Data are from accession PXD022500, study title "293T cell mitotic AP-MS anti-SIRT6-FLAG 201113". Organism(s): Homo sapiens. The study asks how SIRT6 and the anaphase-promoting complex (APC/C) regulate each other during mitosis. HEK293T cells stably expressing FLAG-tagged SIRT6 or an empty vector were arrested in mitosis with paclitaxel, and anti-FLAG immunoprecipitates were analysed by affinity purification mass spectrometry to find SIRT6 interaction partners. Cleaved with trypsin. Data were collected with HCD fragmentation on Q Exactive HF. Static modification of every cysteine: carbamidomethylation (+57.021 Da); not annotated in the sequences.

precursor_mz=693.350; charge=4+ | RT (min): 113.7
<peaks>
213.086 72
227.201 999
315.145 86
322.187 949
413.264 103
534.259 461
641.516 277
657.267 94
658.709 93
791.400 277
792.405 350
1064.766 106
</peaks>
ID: HAIGNRKGCGEQVLSSVSENVEPFR, probability 60%
Peaks accounted for: b3 +HAI at 322.187